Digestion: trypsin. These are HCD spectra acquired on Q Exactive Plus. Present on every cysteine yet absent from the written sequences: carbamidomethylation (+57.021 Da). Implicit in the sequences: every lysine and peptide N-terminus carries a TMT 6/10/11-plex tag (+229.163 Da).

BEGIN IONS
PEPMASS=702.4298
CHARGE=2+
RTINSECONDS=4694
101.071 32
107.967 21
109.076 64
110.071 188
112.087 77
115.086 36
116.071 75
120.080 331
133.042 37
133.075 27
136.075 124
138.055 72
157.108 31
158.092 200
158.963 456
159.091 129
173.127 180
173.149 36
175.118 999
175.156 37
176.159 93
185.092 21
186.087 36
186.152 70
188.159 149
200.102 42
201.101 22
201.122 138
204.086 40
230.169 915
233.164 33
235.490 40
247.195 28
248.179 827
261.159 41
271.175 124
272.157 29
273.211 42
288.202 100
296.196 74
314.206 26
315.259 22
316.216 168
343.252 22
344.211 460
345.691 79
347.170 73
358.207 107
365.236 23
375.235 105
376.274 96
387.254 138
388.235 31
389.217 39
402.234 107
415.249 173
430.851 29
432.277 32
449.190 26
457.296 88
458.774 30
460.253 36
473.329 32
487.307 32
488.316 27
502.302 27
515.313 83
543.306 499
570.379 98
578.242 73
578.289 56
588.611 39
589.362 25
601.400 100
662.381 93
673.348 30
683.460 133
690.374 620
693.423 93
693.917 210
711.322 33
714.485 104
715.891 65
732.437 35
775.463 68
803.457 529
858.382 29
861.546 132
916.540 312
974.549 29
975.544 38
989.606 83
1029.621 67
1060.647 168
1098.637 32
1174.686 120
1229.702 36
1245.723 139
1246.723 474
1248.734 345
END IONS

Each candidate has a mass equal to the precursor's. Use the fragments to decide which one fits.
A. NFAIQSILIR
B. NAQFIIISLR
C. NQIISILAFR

Pick B, NAQFIIISLR.

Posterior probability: 99%
Matched peaks: 175.12 y1 | 288.20 y2 | 375.24 y3 | 488.32 y4 | 601.40 y5 | 714.49 y6 | 861.55 y7 | 989.61 y8 | 1060.65 y9 | 344.21 b1 | 415.25 b2 | 543.31 b3 | 690.37 b4 | 803.46 b5 | 916.54 b6 | 1029.62 b7 | 157.11 y1-H2O | 158.09 y1-NH3 | 271.18 y2-NH3 | 358.21 y3-NH3 | 673.35 b4-NH3 | 1098.64 b8-H2O | 316.22 a1 | 387.25 a2 | 515.31 a3 | 662.38 a4 | 775.46 a5 | 693.42 p-H2O²⁺ | 693.92 p-NH3²⁺ | 173.13 int. IS-CO | 200.10 int. AQ | 201.12 int. IS | 233.16 int. FI-CO | 261.16 int. FI | 296.20 int. IIS-H2O | 314.21 int. IIS | 347.17 int. AQF | 389.22 int. QFI | 460.25 int. AQFI | 502.30 int. QFII | 101.07 Imm-Q | 112.09 Imm-R-NH3 | 120.08 Imm-F | 230.17 whole tag